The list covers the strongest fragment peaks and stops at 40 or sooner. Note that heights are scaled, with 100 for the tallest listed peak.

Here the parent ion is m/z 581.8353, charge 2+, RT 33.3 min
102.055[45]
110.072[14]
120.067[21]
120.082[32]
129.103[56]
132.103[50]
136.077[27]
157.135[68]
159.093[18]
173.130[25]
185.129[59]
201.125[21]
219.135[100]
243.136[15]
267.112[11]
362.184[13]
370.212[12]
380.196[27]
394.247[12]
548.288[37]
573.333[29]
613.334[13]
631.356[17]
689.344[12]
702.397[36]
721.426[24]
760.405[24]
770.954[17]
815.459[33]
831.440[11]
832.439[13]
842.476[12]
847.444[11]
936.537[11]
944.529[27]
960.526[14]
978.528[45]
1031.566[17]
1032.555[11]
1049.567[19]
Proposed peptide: LAANKGFLESL (confidence 90%)
Elemental formula: C53H87N13O16; Monoisotopic mass: 1161.6394 Da; Share of listed intensity explained: 54%; Cleavages seen: 6 of 10; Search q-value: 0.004; Protein match: Cobyrinate a,c-diamide synthase (cbiA, A0A1M6B9Z2); Protein positions: 309-319; Observed mass: 1161.656 Da; Order not fixed by the main ion series: A3-N4, K5-F7, L8-E9
Identified fragments:
  102.055 imm E
  120.082 imm F
  132.103 y1+
  157.135 a2+
  185.129 b2+
  201.125 y2-H2O+
  219.135 y2+
  243.136 internal LE
  370.212 b4+
  702.397 b7+
  944.529 b9+
  960.526 y9-H2O+
  978.528 y9+
  1031.566 b10+
  1032.555 y10-NH3+
  1049.567 y10+

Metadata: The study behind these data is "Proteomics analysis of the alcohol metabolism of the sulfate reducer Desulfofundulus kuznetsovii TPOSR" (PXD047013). Origin (species): Desulfofundulus sp. TPOSR. Experimental condition: strain: TPOSR (DSM 110707); genome: GCF_011393055.1; material: cells; treatment: methanol (20 mM) as electron donor; time: mid-exponential phase. Digest: trypsin. Acquisition details: instrument Orbitrap Exploris 480, fragmentation HCD.